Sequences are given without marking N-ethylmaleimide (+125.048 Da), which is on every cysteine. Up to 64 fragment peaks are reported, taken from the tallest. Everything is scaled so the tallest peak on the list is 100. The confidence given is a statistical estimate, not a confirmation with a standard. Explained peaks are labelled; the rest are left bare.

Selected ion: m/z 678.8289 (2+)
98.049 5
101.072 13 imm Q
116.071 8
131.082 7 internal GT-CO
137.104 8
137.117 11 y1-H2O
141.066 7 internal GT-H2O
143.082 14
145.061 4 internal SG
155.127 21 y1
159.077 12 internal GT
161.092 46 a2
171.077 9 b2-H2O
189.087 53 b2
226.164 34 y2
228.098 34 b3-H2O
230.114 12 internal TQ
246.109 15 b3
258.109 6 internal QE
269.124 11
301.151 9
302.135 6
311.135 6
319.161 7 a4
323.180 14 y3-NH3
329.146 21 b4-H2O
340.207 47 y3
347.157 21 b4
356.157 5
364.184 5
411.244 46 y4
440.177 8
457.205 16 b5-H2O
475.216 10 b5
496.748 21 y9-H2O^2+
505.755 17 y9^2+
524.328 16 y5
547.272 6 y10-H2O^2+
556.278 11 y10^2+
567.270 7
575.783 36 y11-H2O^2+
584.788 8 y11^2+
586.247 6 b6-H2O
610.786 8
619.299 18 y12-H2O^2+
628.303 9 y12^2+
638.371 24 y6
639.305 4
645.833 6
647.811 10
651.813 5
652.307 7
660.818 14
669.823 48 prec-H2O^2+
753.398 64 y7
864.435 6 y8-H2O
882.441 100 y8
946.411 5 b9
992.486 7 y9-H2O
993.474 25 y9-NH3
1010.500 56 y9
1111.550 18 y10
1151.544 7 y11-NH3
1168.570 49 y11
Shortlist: {"TSGTQEDNLANAK(+8.01)": "high, 99%"}
Modifications: a heavy SILAC label on K13
Molecular formula: C47[13C]6H89N15[15N]2O24
Error: +1.8 ppm
Intensity explained: 87%
Cleavages seen: 12 of 12
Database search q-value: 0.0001
Observed mass: 1355.643 Da
Order taken from the database: none

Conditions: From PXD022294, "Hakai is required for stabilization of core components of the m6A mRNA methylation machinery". The sample under study is from Drosophila melanogaster. Conditions of this sample: strain: S2R+; material: cells; silac mix: Hakai knockdown (heavy) vs lacZ control knockdown (light), forward. The proteins were cleaved with trypsin. Instrument = Q Exactive Plus; fragmentation = HCD.